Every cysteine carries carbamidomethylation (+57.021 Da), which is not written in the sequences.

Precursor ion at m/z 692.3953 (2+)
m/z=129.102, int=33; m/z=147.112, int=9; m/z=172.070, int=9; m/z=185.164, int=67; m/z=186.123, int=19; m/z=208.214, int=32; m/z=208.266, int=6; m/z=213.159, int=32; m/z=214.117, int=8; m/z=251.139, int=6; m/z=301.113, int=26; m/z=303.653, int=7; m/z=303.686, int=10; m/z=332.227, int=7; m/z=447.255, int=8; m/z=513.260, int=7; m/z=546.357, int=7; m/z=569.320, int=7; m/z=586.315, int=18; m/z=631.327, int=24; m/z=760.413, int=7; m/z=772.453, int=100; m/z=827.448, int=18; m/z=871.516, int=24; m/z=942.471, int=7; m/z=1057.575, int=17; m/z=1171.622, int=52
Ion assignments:
y1	147.112
y3	332.227
y5	546.357
y7	772.453
y8	871.516
y10	1057.575
y11	1171.622
y11(2+)	586.315
b2	213.159
b5	513.260
y1-H2O	129.102
y2-H2O	186.123
a2	185.164
internal-NG	172.070
internal-VN	214.117
internal-NGE	301.113
Likeliest peptide: IVNGEVPETLKGK
Confidence: 99%
Close rivals: none in contention
Mods: none; Elemental formula: C61H106N16O20; Precursor error: -0.6 ppm; Share of listed intensity explained: 77%; Bonds covered: 7 of 12

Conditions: Organism of origin: Burkholderia sp. H5.7(2011). Experimental condition: strain: SRS-46; genome: SAMN08567954; material: cells; treatment: untreated (no uranium); dose: 0 µM uranium; time: 1 day; medium: 4 M medium with 0.04% yeast extract. The digest was prepared with trypsin. The data come from Q Exactive.